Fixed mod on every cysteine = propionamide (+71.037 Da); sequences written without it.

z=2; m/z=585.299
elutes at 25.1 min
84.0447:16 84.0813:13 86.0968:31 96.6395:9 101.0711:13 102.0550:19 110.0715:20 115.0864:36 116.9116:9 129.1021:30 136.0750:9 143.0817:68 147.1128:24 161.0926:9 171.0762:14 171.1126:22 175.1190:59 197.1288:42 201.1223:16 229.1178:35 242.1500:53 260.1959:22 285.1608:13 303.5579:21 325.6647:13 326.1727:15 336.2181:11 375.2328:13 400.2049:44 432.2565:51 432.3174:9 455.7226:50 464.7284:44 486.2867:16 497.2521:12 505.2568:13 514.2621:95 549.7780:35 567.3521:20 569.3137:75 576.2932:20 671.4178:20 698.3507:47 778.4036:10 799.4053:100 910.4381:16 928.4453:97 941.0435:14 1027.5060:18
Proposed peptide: AAVETEHGSIR
Estimated confidence: 99%
Other possibilities: n/a
Mods: none
Formula: C48H80N16O18
Calculated mass: 1168.5836 Da
Backbone bonds with an ion: 9 of 10
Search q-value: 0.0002
Protein match: Sarcosine dehydrogenase (SARDH, E1BB28)
Species: Bos taurus
Labelled peaks:
| m/z | ion |
|---|---|
| 175.1190 | y1 +R |
| 375.2328 | y3 +SI |
| 432.2565 | y4 +G |
| 569.3137 | y5 +H |
| 285.1608 | y5++ |
| 698.3507 | y6 +E |
| 799.4053 | y7 +T |
| 400.2049 | y7++ |
| 928.4453 | y8 +E |
| 464.7284 | y8++ |
| 1027.5060 | y9 +V |
| 514.2621 | y9++ |
| 549.7780 | y10++ +A |
| 143.0817 | b2 +AA |
| 242.1500 | b3 +V |
| 910.4381 | y8-H2O |
| 455.7226 | y8-H2O++ |
| 505.2568 | y9-H2O++ |
| 115.0864 | a2 |
| 576.2932 | p-H2O++ |
| 171.1126 | int(AV) |
| 201.1223 | int(SI) |
| 229.1178 | int(VE) |
| 84.0447 | E-H2O immonium |
| 86.0968 | L/I immonium |
| 102.0550 | E immonium |
| 110.0715 | H immonium |

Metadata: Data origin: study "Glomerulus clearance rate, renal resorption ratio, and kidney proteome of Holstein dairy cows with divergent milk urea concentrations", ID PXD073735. Sample organism: Bos taurus. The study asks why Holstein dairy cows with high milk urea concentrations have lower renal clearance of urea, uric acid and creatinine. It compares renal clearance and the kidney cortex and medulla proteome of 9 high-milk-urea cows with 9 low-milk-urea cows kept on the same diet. Protease used: trypsin. MS used: Q Exactive HF.